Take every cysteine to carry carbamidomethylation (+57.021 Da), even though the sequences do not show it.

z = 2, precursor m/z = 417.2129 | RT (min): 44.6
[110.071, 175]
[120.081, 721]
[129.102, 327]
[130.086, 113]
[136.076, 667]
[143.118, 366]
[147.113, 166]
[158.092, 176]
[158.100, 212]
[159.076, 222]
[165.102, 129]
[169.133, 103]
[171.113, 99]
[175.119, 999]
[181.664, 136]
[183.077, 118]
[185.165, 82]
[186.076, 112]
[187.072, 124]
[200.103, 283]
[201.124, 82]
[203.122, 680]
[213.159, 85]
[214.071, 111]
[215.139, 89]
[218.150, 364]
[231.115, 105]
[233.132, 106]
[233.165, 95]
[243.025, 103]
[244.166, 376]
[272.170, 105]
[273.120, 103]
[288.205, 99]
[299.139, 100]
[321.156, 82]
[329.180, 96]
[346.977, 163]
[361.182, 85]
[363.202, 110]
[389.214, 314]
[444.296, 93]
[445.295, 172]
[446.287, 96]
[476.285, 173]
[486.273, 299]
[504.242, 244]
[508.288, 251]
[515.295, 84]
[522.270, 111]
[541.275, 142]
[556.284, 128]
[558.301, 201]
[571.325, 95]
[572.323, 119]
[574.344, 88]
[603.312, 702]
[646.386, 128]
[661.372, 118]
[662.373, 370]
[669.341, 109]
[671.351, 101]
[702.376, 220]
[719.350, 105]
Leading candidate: MVVDVDR, very high
Error: -0.0 ppm
Bonds covered: 5 of 6
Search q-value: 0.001
Source protein: Probable oxidoreductase (lpdB, I6Y4U4)
Precursor neutral mass: 832.411 Da
Explained peaks: y1 at 175.119; y3 at 389.214; y4 at 504.242; y5 at 603.312; y6 at 702.376; b2 at 231.115; y1-NH3 at 158.092; y2-NH3 at 273.120; a2 at 203.122

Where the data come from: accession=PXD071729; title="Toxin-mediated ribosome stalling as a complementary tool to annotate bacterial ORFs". The sample was prepared from Mycobacterium tuberculosis H37Rv. Proteins were cut into peptides with trypsin. The experiment used Orbitrap Eclipse as its mass spectrometer.